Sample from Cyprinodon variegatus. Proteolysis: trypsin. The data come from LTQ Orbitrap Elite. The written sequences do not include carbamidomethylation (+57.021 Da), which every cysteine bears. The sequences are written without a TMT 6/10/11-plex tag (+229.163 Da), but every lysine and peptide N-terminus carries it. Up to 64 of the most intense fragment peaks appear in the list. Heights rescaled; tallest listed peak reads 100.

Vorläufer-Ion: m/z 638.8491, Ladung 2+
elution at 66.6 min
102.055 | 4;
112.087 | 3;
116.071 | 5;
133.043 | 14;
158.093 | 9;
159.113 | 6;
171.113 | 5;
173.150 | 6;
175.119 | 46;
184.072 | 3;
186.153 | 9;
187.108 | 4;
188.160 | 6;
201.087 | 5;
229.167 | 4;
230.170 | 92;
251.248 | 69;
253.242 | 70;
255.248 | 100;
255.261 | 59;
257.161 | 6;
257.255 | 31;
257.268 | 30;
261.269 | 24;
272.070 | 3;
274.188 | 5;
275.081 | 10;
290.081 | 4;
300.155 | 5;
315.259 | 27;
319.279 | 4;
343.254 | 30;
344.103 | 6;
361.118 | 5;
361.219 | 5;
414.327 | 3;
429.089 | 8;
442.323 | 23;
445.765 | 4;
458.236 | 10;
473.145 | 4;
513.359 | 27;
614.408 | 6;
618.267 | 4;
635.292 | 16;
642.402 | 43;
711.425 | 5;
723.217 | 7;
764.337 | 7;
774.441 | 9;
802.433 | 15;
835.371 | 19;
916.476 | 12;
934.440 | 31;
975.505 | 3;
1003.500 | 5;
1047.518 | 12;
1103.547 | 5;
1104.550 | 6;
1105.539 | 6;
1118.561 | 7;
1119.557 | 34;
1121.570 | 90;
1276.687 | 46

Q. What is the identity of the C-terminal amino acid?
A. The residue is arginine (R).

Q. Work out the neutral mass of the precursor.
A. Using (m/z − 1.00728) × 2, the mass is 1275.684 Da.

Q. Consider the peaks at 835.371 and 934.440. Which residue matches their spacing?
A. Difference 99.069, in line with valine (V) (residue mass 99.068).

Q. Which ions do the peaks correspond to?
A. {"102.055": "immonium E", "112.087": "immonium R-NH3", "133.043": "immonium C(cam)", "158.093": "y1-NH3", "175.119": "y1", "230.170": "tag ion", "257.161": "y2-NH3", "274.188": "y2", "300.155": "int VAE", "315.259": "a1", "343.254": "b1", "361.118": "int AEC", "361.219": "y3", "414.327": "a2", "442.323": "b2", "458.236": "y4-NH3", "513.359": "b3", "614.408": "a4", "618.267": "y5-NH3", "635.292": "y5", "642.402": "b4", "764.337": "y6", "774.441": "a5", "802.433": "b5", "835.371": "y7", "916.476": "b6", "934.440": "y8", "1003.500": "b7", "1276.687": "prec"}

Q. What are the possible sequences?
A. IVAECNSVR
Conf.: 99%

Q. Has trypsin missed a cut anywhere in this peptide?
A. None were missed.

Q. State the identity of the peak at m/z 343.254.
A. The ion b1 gives the peak at m/z 343.254; it corresponds to the first residue (I), charge 1+.

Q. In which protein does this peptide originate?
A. Catenin alpha-1 (A0A3Q2E4V1), residues 333 to 341; number of other genes with the same peptide: 1.

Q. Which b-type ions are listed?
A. b1, b2, b3, b4, b5, b6 and b7.